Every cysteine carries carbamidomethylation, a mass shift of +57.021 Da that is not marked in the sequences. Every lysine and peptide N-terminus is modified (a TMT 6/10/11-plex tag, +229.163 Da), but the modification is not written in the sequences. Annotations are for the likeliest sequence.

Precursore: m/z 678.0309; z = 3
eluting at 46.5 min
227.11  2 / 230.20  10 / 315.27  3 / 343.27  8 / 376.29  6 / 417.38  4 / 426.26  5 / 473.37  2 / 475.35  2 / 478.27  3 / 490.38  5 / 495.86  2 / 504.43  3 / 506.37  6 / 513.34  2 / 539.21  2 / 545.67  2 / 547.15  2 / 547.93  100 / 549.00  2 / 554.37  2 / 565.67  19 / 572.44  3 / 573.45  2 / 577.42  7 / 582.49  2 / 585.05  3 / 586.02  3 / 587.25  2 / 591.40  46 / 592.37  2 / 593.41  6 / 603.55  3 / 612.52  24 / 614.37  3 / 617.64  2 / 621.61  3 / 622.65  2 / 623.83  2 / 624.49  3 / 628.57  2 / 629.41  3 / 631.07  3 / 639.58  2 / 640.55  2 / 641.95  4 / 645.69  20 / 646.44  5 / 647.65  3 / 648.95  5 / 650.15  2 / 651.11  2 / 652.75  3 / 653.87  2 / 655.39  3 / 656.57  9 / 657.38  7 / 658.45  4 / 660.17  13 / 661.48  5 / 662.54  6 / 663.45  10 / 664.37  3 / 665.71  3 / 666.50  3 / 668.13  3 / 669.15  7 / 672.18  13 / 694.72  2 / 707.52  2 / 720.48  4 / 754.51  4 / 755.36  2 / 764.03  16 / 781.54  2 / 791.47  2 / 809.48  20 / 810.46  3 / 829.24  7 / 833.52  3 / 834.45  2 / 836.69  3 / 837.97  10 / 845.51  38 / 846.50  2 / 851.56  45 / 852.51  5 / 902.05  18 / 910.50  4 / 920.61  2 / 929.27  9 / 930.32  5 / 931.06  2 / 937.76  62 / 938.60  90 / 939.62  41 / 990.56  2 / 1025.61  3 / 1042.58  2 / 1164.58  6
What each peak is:
mz,ion
376.29,y1
490.38,y2
591.40,y3
754.51,y4
851.56,y5
547.93,y7++
612.52,y8++
720.48,y10++
764.03,y11++
845.51,y12++
343.27,b1
506.37,b2
593.41,b3
809.48,b5
938.60,b6
1025.61,b7
833.52,y5-H2O
663.45,b4-NH3
315.27,a1
672.18,p-H2O+++
592.37,y3 isotope
664.37,b4-NH3 isotope
755.36,y4 isotope
810.46,b5 isotope
834.45,y5-H2O isotope
852.51,y5 isotope
939.62,b6 isotope
Peptide candidates: {"LYSSEESRPYTNK": 0.99}
Mods: only the fixed ones
Precursor error: +1.5 ppm
Matched intensity: 58%
Protein's organism: Homo sapiens
Observed mass: 2031.071 Da
Order not shown by the fragments: S4-E5

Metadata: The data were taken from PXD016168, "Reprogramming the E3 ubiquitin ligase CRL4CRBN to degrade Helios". Taxonomy: Homo sapiens. The study develops small-molecule molecular glues that reprogram the CRL4-CRBN E3 ligase to degrade the Treg transcription factor Helios. Global proteomics in Jurkat cells treated with DMSO (triplicate) or 1 µM of compound ALV1 or ALV2 for 4 hours assesses degradation selectivity, with all conditions multiplexed in one TMT 11-plex pool analysed as 24 fractions. Sample conditions: run type: fraction series; strain: Jurkat; material: cells; health: T-cell acute lymphoblastic leukemia cell line; time: 4 hours; tmt channels: vehicle (DMSO) x3, ALV1 1 µM, ALV2 1 µM; fraction: 13. Digestion: trypsin. Acquisition details: instrument Orbitrap Fusion Lumos, fragmentation CID. Fragment masses are of low resolution, good to about 0.5 m/z.